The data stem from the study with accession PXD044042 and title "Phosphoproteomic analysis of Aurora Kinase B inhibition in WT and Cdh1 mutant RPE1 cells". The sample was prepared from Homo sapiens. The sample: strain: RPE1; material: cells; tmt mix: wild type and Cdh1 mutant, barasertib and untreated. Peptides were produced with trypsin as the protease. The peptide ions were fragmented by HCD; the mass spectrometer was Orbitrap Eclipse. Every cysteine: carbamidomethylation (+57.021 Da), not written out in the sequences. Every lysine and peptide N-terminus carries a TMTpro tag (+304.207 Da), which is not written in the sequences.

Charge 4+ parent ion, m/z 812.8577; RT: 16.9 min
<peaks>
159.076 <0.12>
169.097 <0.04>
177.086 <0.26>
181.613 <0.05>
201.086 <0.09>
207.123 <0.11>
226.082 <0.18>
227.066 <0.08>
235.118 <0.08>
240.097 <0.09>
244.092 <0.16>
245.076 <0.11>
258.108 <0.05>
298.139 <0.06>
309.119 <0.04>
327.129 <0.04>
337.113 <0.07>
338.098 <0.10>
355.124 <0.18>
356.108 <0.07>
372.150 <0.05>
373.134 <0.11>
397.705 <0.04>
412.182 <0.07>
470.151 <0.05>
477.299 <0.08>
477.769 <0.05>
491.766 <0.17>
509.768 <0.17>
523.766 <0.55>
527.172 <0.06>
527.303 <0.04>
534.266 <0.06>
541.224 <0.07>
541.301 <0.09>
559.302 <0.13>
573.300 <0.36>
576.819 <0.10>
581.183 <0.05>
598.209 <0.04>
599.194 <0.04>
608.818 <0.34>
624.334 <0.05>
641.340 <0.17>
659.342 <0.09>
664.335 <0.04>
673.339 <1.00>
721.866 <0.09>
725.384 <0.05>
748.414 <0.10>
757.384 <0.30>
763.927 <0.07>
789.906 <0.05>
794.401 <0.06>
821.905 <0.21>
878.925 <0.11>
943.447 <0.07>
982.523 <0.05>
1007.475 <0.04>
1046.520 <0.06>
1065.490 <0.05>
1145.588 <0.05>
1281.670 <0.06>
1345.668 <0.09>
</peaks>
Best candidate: TAM(+15.99)STPHVAEPAENEQDEQDENGAEASA
Posterior probability: 0.90
Other possibilities: n/a
Mods: oxidation on M3 | Molecular formula: C124[13C]7H203N35[15N]2O57S | Calculated mass: 3247.4020 Da | Precursor error: -0.1 ppm | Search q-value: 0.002 | Organism: Homo sapiens | Precursor neutral mass: 3247.402 Da | Peptide ends: one end was not made by the enzyme | Residues whose order the peaks leave open: T1-A2, S4-H7, D17-A26, S27-A28
Peak identities:
<peaks>
159.076 <0.12> [y2-H2O]
169.097 <0.04> [internal PA]
177.086 <0.26> [y2]
181.613 <0.05> [n/a]
201.086 <0.09> [internal AE]
207.123 <0.11> [internal PH-CO]
226.082 <0.18> [internal EN-H2O]
227.066 <0.08> [internal DE-H2O]
235.118 <0.08> [internal PH]
240.097 <0.09> [internal EQ-H2O]
244.092 <0.16> [internal EN]
245.076 <0.11> [internal DE]
258.108 <0.05> [internal EQ]
298.139 <0.06> [internal AEP]
309.119 <0.04> [n/a]
327.129 <0.04> [n/a]
337.113 <0.07> [n/a]
338.098 <0.10> [n/a]
355.124 <0.18> [internal ENE-H2O]
356.108 <0.07> [n/a]
372.150 <0.05> [internal NEQ]
373.134 <0.11> [internal ENE]
397.705 <0.04> [n/a]
412.182 <0.07> [internal PAEN]
470.151 <0.05> [n/a]
477.299 <0.08> [b2]
477.769 <0.05> [n/a]
491.766 <0.17> [n/a]
509.768 <0.17> [n/a]
523.766 <0.55> [b7^2]
527.172 <0.06> [n/a]
527.303 <0.04> [n/a]
534.266 <0.06> [internal PHVAE]
541.224 <0.07> [internal PAENE]
541.301 <0.09> [n/a]
559.302 <0.13> [n/a]
573.300 <0.36> [b8^2]
576.819 <0.10> [n/a]
581.183 <0.05> [n/a]
598.209 <0.04> [n/a]
599.194 <0.04> [n/a]
608.818 <0.34> [b9^2]
624.334 <0.05> [b3]
641.340 <0.17> [n/a]
659.342 <0.09> [n/a]
664.335 <0.04> [b10-H2O^2]
673.339 <1.00> [b10^2]
721.866 <0.09> [b11^2]
725.384 <0.05> [n/a]
748.414 <0.10> [b5-CH4SO]
757.384 <0.30> [b12^2]
763.927 <0.07> [n/a]
789.906 <0.05> [n/a]
794.401 <0.06> [b5-H2O]
821.905 <0.21> [b13^2]
878.925 <0.11> [b14^2]
943.447 <0.07> [b15^2]
982.523 <0.05> [b7-CH4SO]
1007.475 <0.04> [b16^2]
1046.520 <0.06> [b7]
1065.490 <0.05> [n/a]
1145.588 <0.05> [b8]
1281.670 <0.06> [b10-CH4SO]
1345.668 <0.09> [b10]
</peaks>